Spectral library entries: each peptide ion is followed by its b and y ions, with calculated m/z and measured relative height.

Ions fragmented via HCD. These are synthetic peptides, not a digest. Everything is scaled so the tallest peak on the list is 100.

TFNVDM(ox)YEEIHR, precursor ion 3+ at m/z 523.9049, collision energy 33
156.59 3 y2^2
175.12 94 y1
213.13 4 y3^2
249.12 46 b2
312.18 70 y2
342.18 3 y5^2
363.17 14 b3
423.71 8 y6^2
425.26 50 y3
497.23 16 y7^2
554.30 96 y4
554.74 32 y8^2
577.26 17 b5
604.27 22 y9^2
661.30 19 y10^2
683.35 97 y5
846.41 100 y6
993.45 24 y7
1108.47 78 y8
1207.54 4 y9

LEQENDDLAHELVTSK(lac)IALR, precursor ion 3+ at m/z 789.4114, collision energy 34
175.12 60 y1
243.13 49 b2
288.20 18 y2
359.24 20 y3
371.19 39 b3
472.32 23 y4
500.24 4 b4
583.26 4 b10^2
647.78 7 b11^2
669.89 26 y11^2
672.44 31 y5
705.41 8 y12^2
759.47 44 y6
761.95 8 y13^2
819.46 12 y14^2
860.52 100 y7
876.98 10 y15^2
934.00 21 y16^2
959.59 56 y8
998.52 36 y17^2
1062.55 13 y18^2
1072.67 65 y9
1127.07 12 y19^2
1201.72 64 y10
1338.77 53 y11
1409.81 24 y12
1522.90 6 y13

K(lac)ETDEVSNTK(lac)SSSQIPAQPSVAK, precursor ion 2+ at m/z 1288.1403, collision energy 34
218.15 9 y2
330.17 11 b2
431.21 13 b3
501.30 60 y5
675.28 8 b5
774.35 9 b6
797.45 100 y8
1299.69 8 y13

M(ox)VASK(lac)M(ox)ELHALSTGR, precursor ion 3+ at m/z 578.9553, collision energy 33
175.12 28 y1
232.14 8 y2
247.11 48 b2
318.15 34 b3
333.19 15 y3
371.20 21 y7^2
420.22 51 y4
427.75 10 y8^2
492.27 4 y9^2
497.73 3 b8^2
533.30 46 y5
565.78 29 y10^2
604.34 99 y6
665.84 26 y11^2
701.84 3 b12^2
709.36 50 y12^2
741.40 100 y7
744.88 80 y13^2
794.41 11 y14^2
854.48 33 y8
983.53 37 y9
1130.56 16 y10

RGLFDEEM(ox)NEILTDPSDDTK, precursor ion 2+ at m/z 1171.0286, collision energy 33
147.11 7 y1
248.16 29 y2
363.19 8 y3
478.21 8 y4
589.31 20 b5
662.30 100 y6
718.35 8 b6
777.33 11 y7
847.39 12 b7
991.46 8 y9
1679.76 11 b14

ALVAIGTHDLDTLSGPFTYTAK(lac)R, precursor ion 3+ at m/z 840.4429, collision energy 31
175.12 100 y1
185.13 60 b2
284.20 44 b3
355.23 52 b4
375.24 14 y2
446.27 29 y3
468.32 4 b5
528.28 40 y8^2
547.32 49 y4
553.80 8 b11^2
656.85 4 y11^2
704.38 3 b14^2
710.38 59 y5
732.89 4 b15^2
763.45 16 b8
781.41 9 b16^2
811.43 77 y6
821.43 4 y14^2
878.47 21 b9
905.47 3 b18^2
947.47 3 y16^2
958.50 13 y7
991.56 5 b10
1055.55 50 y8
1106.58 32 b11
1112.57 26 y9
1118.57 1 y20^2
1199.61 48 y10
1207.63 25 b12
1224.64 7 y22^2
1320.72 4 b13
1407.75 2 b14
1413.74 5 y12
1528.76 1 y13
1641.85 7 y14

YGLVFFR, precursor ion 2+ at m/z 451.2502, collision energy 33
175.12 28 y1
221.09 33 b2
322.19 13 y2
334.18 10 b3
469.26 62 y3
568.32 65 y4
681.41 31 y5
738.43 100 y6